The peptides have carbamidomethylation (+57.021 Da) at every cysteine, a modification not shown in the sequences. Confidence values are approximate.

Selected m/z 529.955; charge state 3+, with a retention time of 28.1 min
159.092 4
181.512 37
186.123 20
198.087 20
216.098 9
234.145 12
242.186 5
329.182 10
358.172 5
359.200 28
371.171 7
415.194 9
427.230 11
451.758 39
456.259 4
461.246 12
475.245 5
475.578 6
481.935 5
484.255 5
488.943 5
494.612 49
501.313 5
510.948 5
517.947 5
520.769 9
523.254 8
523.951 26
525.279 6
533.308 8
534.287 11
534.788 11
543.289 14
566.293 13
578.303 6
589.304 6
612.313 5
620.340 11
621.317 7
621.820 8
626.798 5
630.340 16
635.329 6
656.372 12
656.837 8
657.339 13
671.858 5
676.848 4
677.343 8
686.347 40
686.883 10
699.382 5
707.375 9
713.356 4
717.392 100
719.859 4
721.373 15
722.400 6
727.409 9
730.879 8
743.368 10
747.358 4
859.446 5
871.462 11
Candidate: GSALKGGDGKPSWLSK
Confidence: confident
Close rivals: -
Theoretical neutral mass: 1586.8417 Da; Protein: Uncharacterized protein (CHLRE_03g187976v5, A0A2K3DY60); Protein positions: 157-172; Residues whose order the peaks leave open: G6-D8
Annotated peaks: 159.09 -> imm W, 186.12 -> internal KG, 198.09 -> b3-H2O, 216.10 -> b3, 234.15 -> y2, 242.19 -> internal LK, 329.18 -> b4, 358.17 -> internal KGGD, 359.20 -> y6^2, 371.17 -> internal PSW, 427.23 -> b10-H2O^2, 451.76 -> y8^2, 481.94 -> y14^3, 484.26 -> internal PSWL, 510.95 -> y15^3, 523.95 -> parent-H2O^3, 533.31 -> y4, 566.29 -> y11^2, 612.31 -> b13-H2O^2, 620.34 -> y5, 621.32 -> b13^2, 621.82 -> b13^2 iso1, 630.34 -> y12^2, 686.35 -> b8, 686.88 -> y13^2, 699.38 -> y6-H2O, 717.39 -> y6, 721.37 -> b15^2, 722.40 -> y14^2, 743.37 -> b9, 871.46 -> b10

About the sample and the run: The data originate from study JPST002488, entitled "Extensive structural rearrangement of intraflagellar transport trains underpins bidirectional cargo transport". This sample is of Chlamydomonas reinhardtii origin. Recorded for this sample: strain: CC-4422 (dhc1b-3, mt+); genotype: dhc1b-3 temperature-sensitive dynein-2 heavy chain mutant; material: cilia; treatment: 34 °C for 10 hours, in situ DSSO cross-linking; medium: Tris-acetate-phosphate (TAP); extract: DSSO cross-linked peptides, size exclusion chromatography fraction; fraction: SEC B12. Protease used: trypsin. Instrument for these spectra: Orbitrap Eclipse.